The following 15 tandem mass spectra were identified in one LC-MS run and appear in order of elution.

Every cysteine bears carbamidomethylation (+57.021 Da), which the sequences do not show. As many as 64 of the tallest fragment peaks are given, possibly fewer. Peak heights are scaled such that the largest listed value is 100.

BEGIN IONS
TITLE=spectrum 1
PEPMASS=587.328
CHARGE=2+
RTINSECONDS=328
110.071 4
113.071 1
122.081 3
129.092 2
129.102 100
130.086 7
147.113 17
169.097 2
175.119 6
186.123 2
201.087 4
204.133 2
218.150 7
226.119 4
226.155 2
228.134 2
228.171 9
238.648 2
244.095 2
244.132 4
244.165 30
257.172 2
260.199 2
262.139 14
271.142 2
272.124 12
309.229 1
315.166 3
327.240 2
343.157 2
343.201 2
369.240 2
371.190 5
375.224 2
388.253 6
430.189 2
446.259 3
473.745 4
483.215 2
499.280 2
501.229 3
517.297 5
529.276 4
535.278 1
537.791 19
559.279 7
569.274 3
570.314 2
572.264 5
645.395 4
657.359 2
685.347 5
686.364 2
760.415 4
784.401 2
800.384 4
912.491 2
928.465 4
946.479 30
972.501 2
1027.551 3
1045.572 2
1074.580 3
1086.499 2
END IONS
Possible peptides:
1. VKGEDKAAIDK, 0.99
Interpreted peaks:
- y1-H2O, 129.102
- y1-NH3, 130.086
- y1, 147.113
- b2, 228.171
- y2-H2O, 244.132
- y2, 262.139
- int(KGE), 315.166
- int(AAID), 371.190
- y3, 375.224
- int(KGED), 430.189
- y4, 446.259
- y9++, 473.745
- y5-H2O, 499.280
- y5, 517.297
- y10-NH3++, 529.276
- y10++, 537.791
- y6, 645.395
- b6, 657.359
- y7, 760.415
- y9-H2O, 928.465
- y9, 946.479
- b10, 1027.551
- y10, 1074.580

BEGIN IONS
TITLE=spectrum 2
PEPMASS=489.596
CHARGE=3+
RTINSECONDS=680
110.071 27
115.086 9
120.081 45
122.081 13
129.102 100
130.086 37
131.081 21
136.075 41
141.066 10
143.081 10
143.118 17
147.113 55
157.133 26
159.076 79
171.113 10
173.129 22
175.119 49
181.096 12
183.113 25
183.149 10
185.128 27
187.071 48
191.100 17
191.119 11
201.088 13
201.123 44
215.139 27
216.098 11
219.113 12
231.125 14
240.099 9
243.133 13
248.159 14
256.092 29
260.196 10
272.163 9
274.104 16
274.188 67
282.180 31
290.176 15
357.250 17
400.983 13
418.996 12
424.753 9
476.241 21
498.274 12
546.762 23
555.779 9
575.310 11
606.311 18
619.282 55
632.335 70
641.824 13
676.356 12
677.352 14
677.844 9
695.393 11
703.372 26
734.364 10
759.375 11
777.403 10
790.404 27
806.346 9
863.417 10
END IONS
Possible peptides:
1. IAATDGDKAQHAIR, 0.90
2. AFREDPEKHPLK, 0.05
Interpreted peaks under the best match:
- H immonium, 110.071
- a2, 157.133
- y1, 175.119
- b2, 185.128
- y9++, 498.274
- y10++, 555.779
- y11++, 606.311
- y12++, 641.824
- y13++, 677.352
- y6, 695.393
Further peaks fit a co-eluting peptide: DASAGVSDVR, charge 2, m/z 488.74; its peaks: b2 187.071, b3 274.104, y2 274.188, y5 575.310, y6 632.335, y7 703.372, y8 790.404

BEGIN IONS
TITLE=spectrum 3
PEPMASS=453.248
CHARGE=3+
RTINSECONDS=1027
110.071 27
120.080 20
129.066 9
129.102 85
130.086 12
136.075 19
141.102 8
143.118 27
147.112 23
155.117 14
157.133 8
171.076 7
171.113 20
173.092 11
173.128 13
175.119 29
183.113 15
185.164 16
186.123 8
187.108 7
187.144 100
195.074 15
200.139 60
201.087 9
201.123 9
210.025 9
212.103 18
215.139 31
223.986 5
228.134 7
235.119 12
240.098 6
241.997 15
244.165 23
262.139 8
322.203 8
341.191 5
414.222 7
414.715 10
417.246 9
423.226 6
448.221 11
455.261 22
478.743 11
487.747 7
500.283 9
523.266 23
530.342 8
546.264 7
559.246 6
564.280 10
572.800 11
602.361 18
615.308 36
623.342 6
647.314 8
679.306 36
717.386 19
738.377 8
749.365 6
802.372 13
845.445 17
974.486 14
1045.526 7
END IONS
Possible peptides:
1. KPSAAAPAAYPTGR, 0.85
Interpreted peaks:
- Y immonium, 136.075
- y1, 175.119
- b5++, 228.134
- b5, 455.261
- y10-H2O++, 478.743
- y10++, 487.747
- y11++, 523.266
- y13++, 615.308
- b7, 623.342
- y6-NH3, 647.314
- y10, 974.486
- y11, 1045.526

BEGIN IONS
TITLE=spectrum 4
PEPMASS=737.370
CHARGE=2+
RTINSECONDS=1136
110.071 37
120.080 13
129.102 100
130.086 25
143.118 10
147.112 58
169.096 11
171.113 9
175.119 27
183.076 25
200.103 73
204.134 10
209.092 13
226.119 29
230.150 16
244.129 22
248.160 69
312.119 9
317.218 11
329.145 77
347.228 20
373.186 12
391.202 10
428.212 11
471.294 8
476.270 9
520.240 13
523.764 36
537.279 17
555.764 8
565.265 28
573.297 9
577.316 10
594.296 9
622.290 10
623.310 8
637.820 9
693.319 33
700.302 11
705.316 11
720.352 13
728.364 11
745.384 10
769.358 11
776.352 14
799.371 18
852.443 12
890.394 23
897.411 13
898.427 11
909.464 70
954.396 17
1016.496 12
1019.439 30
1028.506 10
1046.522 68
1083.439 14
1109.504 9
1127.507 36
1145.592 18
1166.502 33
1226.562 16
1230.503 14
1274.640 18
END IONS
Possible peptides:
1. AQEVHGFQTEVTK, 0.99
Interpreted peaks:
- H immonium, 110.071
- F immonium, 120.080
- y1-H2O, 129.102
- y1-NH3, 130.086
- y1, 147.112
- b2-NH3, 183.076
- b2, 200.103
- y2-H2O, 230.150
- y2, 248.160
- b3-NH3, 312.119
- b3, 329.145
- y3, 347.228
- b4, 428.212
- y4, 476.270
- y9++, 523.764
- a5, 537.279
- b5, 565.265
- y10++, 573.297
- y5, 577.316
- a6, 594.296
- b6, 622.290
- y11++, 637.820
- p-H2O++, 728.364
- b7, 769.358
- y7, 852.443
- b8, 897.411
- y8, 909.464
- y9-H2O, 1028.506
- y9, 1046.522
- b10-H2O, 1109.504
- b10, 1127.507
- y10, 1145.592
- y11, 1274.640
Further peaks fit a co-eluting peptide: DKFENM(ox)GACMVR, charge 2, m/z 737.32; its peaks: y1 175.119, b2 244.129, b4 520.240, y6 693.319, y8 954.396, y9 1083.439, y10 1230.503

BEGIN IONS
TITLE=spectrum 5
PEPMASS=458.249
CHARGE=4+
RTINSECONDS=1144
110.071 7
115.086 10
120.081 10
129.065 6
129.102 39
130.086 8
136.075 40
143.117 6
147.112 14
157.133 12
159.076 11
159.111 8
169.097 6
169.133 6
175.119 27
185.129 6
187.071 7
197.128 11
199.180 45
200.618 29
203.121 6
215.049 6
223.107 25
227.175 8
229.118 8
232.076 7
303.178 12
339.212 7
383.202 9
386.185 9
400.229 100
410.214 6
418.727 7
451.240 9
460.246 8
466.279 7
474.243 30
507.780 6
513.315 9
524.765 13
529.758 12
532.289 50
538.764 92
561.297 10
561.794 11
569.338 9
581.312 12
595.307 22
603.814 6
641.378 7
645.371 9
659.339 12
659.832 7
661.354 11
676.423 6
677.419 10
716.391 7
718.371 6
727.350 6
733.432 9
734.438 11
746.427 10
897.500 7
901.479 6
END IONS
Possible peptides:
1. VGRNPHTGQEIQIPAGR, 0.99
Interpreted peaks:
- H immonium, 110.071
- int(AG), 129.065
- a2, 129.102
- int(TG), 159.076
- int(PA), 169.097
- y1, 175.119
- y4++, 200.618
- y3, 303.178
- y4-NH3, 383.202
- y4, 400.229
- b8++, 410.214
- b9++, 474.243
- y5, 513.315
- b10-H2O++, 529.758
- b10++, 538.764
- b11++, 595.307
- y6, 641.378
- b12++, 659.339
- b6, 661.354

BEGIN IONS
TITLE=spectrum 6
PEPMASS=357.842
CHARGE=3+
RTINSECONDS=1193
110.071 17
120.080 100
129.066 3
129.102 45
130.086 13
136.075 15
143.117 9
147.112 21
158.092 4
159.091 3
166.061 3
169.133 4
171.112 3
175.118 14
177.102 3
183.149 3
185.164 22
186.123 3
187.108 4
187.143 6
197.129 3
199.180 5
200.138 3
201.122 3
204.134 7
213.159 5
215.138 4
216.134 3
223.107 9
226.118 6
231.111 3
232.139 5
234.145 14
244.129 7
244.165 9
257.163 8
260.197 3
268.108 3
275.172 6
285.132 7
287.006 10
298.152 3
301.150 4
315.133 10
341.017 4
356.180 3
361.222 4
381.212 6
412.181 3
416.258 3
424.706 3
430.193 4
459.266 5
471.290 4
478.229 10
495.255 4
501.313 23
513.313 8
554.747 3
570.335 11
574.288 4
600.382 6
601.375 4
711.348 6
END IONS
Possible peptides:
1. KDGEFNFSK, 0.99
Interpreted peaks:
- F immonium, 120.080
- y1-H2O, 129.102
- y1-NH3, 130.086
- y1, 147.112
- a2, 216.134
- b2-H2O, 226.118
- y2, 234.145
- b2, 244.129
- b3, 301.150
- y3, 381.212
- b4-H2O, 412.181
- b4, 430.193
- y4-NH3, 478.229
- y4, 495.255

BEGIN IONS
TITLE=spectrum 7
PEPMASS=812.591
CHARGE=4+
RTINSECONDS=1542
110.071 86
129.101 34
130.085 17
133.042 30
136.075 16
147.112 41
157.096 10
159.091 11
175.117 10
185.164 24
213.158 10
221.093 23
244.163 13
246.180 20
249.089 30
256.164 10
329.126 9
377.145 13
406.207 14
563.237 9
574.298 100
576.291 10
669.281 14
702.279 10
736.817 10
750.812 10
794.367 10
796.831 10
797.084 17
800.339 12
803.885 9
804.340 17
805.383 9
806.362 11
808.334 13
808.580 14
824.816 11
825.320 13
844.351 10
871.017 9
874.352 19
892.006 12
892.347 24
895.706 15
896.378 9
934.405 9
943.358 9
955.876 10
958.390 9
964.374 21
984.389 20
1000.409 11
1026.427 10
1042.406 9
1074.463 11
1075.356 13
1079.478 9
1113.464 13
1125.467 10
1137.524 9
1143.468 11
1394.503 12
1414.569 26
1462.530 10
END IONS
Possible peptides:
1. M(ox)TGAWHQDVTHGYVSVSCNHCDDPACVK, 0.99
Interpreted peaks:
- H immonium, 110.071
- y1-H2O, 129.101
- y1-NH3, 130.085
- C(cam) immonium, 133.042
- Y immonium, 136.075
- y1, 147.112
- W immonium, 159.091
- a2, 221.093
- y2, 246.180
- b2, 249.089
- int(PAC), 329.126
- b4, 377.145
- y3, 406.207
- b10-H2O++, 563.237
- y5, 574.298
- b12++, 669.281
- y18+++, 702.279
- b13++, 750.812
- b14++, 800.339
- y7, 804.340
- p-NH3++++, 808.334
- p-NH3++++ M+1, 808.580
- y14++, 824.816
- y14++ M+1, 825.320
- y15++, 874.352
- b23+++, 892.006
- b23+++ M+1, 892.347
- y23+++, 895.706
- b8, 943.358
- y16++, 955.876
- y8, 964.374
- y17++, 984.389
- y26+++, 1000.409
- b10-CH4SO, 1079.478
- b10-H2O, 1125.467
- b10, 1143.468
- y12, 1462.530

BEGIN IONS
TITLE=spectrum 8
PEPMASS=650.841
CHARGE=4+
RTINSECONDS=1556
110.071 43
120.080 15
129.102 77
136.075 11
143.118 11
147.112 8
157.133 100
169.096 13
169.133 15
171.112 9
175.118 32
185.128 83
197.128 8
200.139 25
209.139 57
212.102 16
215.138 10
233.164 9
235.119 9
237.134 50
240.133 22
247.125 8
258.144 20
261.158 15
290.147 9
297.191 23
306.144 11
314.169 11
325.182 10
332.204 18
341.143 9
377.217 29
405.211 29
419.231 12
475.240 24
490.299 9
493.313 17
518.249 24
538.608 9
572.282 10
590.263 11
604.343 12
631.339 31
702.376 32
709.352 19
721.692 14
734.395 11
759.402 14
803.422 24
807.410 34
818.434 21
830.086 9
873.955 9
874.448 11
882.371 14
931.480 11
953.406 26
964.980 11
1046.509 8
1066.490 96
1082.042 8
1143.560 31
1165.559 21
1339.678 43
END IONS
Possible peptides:
1. IPNLPHESVPVGKDESENVEVRR, 0.90
Interpreted peaks:
- H immonium, 110.071
- y1, 175.118
- a3, 297.191
- b3, 325.182
- y14+++, 538.608
- y12++, 709.352
- y19+++, 721.692
- y14++, 807.410
- y17++, 964.980
- y19++, 1082.042
Further peaks fit a co-eluting peptide: ALEPAKPVPDQTALVEDR, charge 3, m/z 650.35; its peaks: b2 185.128, y2 290.147, b3 314.169, y5 631.339, y6 702.376, y7 803.422, y8 931.480, y9 1046.509, y10 1143.560, y12 1339.678

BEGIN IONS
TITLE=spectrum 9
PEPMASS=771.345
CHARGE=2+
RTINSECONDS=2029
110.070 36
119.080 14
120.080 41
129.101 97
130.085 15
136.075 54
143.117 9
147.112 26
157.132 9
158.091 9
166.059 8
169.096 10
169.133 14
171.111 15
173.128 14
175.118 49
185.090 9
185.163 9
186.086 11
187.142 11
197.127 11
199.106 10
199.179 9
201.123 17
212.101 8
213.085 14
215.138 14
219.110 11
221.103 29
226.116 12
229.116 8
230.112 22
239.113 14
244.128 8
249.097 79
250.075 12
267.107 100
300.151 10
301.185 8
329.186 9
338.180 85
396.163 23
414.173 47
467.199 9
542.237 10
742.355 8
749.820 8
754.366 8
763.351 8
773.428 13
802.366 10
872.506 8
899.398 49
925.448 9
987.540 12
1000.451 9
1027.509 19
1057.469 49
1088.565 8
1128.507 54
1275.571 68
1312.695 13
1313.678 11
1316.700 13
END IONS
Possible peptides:
1. EHFAGTPAM(ox)FDFR, 0.98
Interpreted peaks:
- H immonium, 110.070
- F immonium, 120.080
- y1-NH3, 158.091
- int(PA), 169.096
- int(TP-CO), 171.111
- y1, 175.118
- int(TP), 199.106
- int(AGT-H2O), 212.101
- int(FA), 219.110
- int(AGT), 230.112
- a2, 239.113
- b2-H2O, 249.097
- b2, 267.107
- b3-H2O, 396.163
- b3, 414.173
- b4-H2O, 467.199
- b5, 542.237
- y7, 899.398
- y8, 1000.451
- y9, 1057.469
- y10, 1128.507
- y11, 1275.571

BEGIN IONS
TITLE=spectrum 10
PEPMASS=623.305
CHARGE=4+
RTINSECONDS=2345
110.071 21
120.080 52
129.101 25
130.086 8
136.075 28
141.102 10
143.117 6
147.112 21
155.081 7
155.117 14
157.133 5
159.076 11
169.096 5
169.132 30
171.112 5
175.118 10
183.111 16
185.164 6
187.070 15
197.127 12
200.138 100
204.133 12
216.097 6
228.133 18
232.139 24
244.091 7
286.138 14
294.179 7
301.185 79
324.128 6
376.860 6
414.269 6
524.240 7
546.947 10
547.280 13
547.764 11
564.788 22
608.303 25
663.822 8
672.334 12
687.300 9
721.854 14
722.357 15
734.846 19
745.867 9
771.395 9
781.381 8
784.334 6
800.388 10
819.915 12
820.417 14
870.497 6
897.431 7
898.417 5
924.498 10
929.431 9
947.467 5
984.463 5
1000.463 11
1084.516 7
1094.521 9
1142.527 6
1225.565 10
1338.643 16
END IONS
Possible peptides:
1. SLHDAYLEAFQSPAADRLTGDGR, 0.90
Interpreted peaks:
- H immonium, 110.071
- F immonium, 120.080
- Y immonium, 136.075
- y1, 175.118
- b2-H2O, 183.111
- y2, 232.139
- int(HDA), 324.128
- y11+++, 376.860
- b5, 524.240
- y11++, 564.788
- y12++, 608.303
- y13-NH3++, 663.822
- y13++, 672.334
- b6, 687.300
- y14++, 745.867
- y15++, 781.381
- b7, 800.388
- b8, 929.431
- b9, 1000.463
Further peaks fit a co-eluting peptide: NIPVGSTIHCIEMLPGK, charge 3, m/z 622.66; its peaks: y1 147.112, y2 204.133, b2 228.133, y3 301.185, y4 414.269, y8 947.467, y9 1084.516

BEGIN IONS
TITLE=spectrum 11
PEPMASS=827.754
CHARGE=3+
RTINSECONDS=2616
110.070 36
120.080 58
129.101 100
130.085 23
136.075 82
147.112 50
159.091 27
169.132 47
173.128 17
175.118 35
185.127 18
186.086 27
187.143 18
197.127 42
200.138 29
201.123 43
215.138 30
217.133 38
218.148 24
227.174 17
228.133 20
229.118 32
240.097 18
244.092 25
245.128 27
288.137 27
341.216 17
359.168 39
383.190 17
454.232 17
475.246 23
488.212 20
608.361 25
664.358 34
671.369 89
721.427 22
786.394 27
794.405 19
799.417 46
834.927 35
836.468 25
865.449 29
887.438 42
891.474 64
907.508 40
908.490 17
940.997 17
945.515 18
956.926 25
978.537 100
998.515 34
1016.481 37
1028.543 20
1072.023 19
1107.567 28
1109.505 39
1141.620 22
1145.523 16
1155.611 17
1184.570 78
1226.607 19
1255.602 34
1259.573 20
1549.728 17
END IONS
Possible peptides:
1. ILLHMIDAAPFNEETDPVQEAK, 0.90
Interpreted peaks:
- H immonium, 110.070
- F immonium, 120.080
- y1-H2O, 129.101
- y1-NH3, 130.085
- y1, 147.112
- y2-H2O, 200.138
- y2-NH3, 201.123
- y2, 218.148
- b2, 227.174
- int(PFN), 359.168
- y4, 475.246
- int(PFNE), 488.212
- b5, 608.361
- y6, 671.369
- y7, 786.394
- b7, 836.468
- y8, 887.438
- b8, 907.508
- b9, 978.537
- y9, 1016.481
- y10, 1145.523
- y21++, 1184.570
- y11, 1259.573

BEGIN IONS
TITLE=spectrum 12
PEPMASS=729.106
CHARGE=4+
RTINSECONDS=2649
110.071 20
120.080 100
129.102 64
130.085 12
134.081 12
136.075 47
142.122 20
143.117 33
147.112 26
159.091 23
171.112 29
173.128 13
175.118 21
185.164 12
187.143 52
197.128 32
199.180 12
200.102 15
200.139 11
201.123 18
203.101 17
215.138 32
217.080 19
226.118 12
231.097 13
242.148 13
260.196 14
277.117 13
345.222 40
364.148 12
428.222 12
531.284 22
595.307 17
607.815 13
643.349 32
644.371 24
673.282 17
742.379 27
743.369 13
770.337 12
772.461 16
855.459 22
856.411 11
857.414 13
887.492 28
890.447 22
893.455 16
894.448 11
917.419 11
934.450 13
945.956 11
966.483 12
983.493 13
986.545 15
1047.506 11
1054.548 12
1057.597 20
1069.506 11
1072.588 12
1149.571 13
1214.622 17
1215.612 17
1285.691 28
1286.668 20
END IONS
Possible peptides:
1. ITESEFLWQHNQDPMAVDKLADGIR, 0.90
Interpreted peaks:
- H immonium, 110.071
- F immonium, 120.080
- int(AV-CO), 143.117
- W immonium, 159.091
- int(AV), 171.112
- y1, 175.118
- a2, 187.143
- b2-H2O, 197.128
- int(TE-CO), 203.101
- b2, 215.138
- int(ES), 217.080
- int(TE), 231.097
- int(EF), 277.117
- y3, 345.222
- int(SEF), 364.148
- y5, 531.284
- y12++, 643.349
- y6, 644.371
- y7, 772.461
- y22+++, 857.414
- y8, 887.492
- y16++, 890.447
- y17-NH3++, 945.956
- y9, 986.545
- y18++, 1047.506
- y10, 1057.597
- y12, 1285.691

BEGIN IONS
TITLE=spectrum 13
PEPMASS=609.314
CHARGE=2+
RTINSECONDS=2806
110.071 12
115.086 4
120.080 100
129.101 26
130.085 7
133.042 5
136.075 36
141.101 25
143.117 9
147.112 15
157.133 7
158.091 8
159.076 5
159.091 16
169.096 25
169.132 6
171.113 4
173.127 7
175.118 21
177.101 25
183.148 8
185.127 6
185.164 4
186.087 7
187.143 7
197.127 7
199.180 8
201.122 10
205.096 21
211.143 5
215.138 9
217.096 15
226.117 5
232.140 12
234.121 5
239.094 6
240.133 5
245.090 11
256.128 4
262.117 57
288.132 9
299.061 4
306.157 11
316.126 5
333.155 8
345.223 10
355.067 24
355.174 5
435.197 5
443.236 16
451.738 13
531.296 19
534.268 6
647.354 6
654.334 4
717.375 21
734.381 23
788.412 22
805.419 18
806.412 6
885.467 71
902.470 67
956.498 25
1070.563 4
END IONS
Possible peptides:
1. FNAPAWWIGR, 0.99
Interpreted peaks:
- F immonium, 120.080
- int(AP-CO), 141.101
- int(IG-CO), 143.117
- y1-NH3, 158.091
- W immonium, 159.091
- int(AP), 169.096
- int(IG), 171.113
- y1, 175.118
- int(NA), 186.087
- y2, 232.140
- a2, 234.121
- int(APA), 240.133
- b2-NH3, 245.090
- b2, 262.117
- b3-NH3, 316.126
- b3, 333.155
- y3, 345.223
- int(PAW), 355.174
- y7++, 443.236
- y4, 531.296
- int(PAWWI), 654.334
- y5, 717.375
- y6, 788.412
- y7, 885.467
- y8, 956.498
- y9, 1070.563

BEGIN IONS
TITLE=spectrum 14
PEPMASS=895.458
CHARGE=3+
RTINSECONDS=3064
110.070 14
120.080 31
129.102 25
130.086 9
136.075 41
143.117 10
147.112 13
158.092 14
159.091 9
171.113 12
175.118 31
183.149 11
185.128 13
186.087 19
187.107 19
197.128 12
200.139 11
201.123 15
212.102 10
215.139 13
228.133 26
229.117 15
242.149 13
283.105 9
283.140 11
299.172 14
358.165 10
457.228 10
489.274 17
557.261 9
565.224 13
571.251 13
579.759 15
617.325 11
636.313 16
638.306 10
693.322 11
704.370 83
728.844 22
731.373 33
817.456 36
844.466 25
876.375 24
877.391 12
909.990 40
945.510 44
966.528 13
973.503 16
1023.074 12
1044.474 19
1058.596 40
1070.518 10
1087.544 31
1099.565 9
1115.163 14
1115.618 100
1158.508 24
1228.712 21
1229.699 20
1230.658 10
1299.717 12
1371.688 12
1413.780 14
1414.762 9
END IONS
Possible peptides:
1. GPDSAHPVDPANINALGLQLPEFGVR, 0.90
Interpreted peaks:
- H immonium, 110.070
- F immonium, 120.080
- int(LG-CO), 143.117
- y1-NH3, 158.092
- int(LG), 171.113
- y1, 175.118
- int(AL), 185.128
- int(AN), 186.087
- int(PV), 197.128
- int(NI-CO), 200.139
- int(NI), 228.133
- int(LQ), 242.149
- int(PAN), 283.140
- int(ANI), 299.172
- b12-NH3++, 571.251
- b12++, 579.759
- b14++, 693.322
- y6, 704.370
- b15++, 728.844
- y7, 817.456
- b9, 876.375
- y8, 945.510
- b11, 1044.474
- y9, 1058.596
- y10, 1115.618
- b12, 1158.508
- y11, 1228.712
- y13, 1413.780

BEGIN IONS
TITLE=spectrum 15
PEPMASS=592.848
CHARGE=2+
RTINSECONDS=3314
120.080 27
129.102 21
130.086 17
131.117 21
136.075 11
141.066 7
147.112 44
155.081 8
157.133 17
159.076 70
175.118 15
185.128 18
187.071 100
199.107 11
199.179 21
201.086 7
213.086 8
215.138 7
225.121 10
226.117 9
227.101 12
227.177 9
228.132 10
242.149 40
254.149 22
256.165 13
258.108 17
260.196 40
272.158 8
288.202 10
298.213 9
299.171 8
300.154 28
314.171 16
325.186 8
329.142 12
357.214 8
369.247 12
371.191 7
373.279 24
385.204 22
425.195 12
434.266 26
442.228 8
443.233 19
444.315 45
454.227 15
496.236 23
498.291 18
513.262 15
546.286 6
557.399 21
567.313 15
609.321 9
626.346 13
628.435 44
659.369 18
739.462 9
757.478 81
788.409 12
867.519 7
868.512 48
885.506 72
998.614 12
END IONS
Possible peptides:
1. DALQEAIALLK, 0.99
Interpreted peaks:
- y1-H2O, 129.102
- y1-NH3, 130.086
- y1, 147.112
- int(AL-CO), 157.133
- a2, 159.076
- int(AL), 185.128
- b2, 187.071
- int(EA), 201.086
- int(LQ), 242.149
- int(AIA), 256.165
- int(QE), 258.108
- y2, 260.196
- a3, 272.158
- int(IAL), 298.213
- b3, 300.154
- int(EAI), 314.171
- int(QEA), 329.142
- int(AIAL), 369.247
- int(LQE), 371.191
- y3, 373.279
- int(EAIA), 385.204
- y8-H2O++, 434.266
- int(ALQE), 442.228
- y4, 444.315
- y5, 557.399
- y6, 628.435
- y7-H2O, 739.462
- y7, 757.478
- y8-H2O, 867.519
- y8-NH3, 868.512
- y9, 998.614

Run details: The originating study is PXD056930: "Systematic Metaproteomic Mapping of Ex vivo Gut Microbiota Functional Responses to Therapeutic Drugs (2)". Sample conditions: organism: human gut metagenome; material: feces (ex vivo cultured gut microbiota). The protease here was trypsin. Acquired on Orbitrap Exploris 480 with HCD.